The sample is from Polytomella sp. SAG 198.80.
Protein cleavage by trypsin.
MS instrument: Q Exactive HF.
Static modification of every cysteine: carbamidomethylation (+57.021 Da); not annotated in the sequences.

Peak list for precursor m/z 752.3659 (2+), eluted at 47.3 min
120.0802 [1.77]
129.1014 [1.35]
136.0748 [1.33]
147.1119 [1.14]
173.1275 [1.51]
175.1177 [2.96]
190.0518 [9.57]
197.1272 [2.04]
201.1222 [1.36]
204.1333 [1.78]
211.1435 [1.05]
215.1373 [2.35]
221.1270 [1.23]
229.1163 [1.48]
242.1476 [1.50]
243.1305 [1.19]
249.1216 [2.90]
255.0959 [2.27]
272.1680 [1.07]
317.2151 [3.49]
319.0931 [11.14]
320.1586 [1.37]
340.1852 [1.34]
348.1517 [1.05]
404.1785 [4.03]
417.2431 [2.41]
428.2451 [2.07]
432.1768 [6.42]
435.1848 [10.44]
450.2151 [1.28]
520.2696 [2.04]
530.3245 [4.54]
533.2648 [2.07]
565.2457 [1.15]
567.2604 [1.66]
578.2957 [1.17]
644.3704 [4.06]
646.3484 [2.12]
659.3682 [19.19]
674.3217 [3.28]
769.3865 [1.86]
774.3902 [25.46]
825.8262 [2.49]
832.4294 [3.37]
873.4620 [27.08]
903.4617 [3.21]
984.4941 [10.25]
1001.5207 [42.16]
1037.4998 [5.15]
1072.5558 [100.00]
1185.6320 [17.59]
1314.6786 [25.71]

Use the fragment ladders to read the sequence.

At charge 2+, a precursor m/z of 752.3659 gives a neutral mass of 1502.717 Da.

y fragments, read from the C-terminus, starting with one water and one proton (19.018):
y1 175.1177: +156.0999 = R
y3 417.2431: +242.1254 = maybe E + L/I, or K + N; order not shown
y4 530.3245: +113.0814 = L/I
y5 659.3682: +129.0437 = E
y6 774.3902: +115.0220 = D
y7 873.4620: +99.0718 = V
y8 1001.5207: +128.0587 = Q
y9 1072.5558: +71.0351 = A
y10 1185.6320: +113.0762 = L/I
y11 1314.6786: +129.0466 = E
Between the last y ion and the whole peptide (MH+): 189.05 = M(+15.99) with the terminal +42.01

Starting from a proton (1.007), the b series reads from the N-terminus:
b1 190.0518: +189.0445 = M(+15.99) with the terminal +42.01
b2 319.0931: +129.0413 = E
b3 432.1768: +113.0837 = L/I

From these steps alone: (+42.01)-M(+15.99)ELAQVDEL<gap 242.1254>R. Read L as L or I.

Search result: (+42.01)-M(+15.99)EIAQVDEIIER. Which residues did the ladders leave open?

IE weighs 242.127, for the gap of 242.1254.
Whole peptide: calculated 1502.729 Da, measured 1502.717.

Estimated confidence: almost certain, 99%
Peak labels: 175.1177: y1, 417.2431: y3, 530.3245: y4, 659.3682: y5, 774.3902: y6, 873.4620: y7, 1001.5207: y8, 1072.5558: y9, 1185.6320: y10, 1314.6786: y11, 190.0518: b1, 319.0931: b2, 432.1768: b3, 984.4941: y8-NH3, 255.0959: b2-CH4SO, 404.1785: a3, 215.1373: int EI-CO, 243.1305: int EI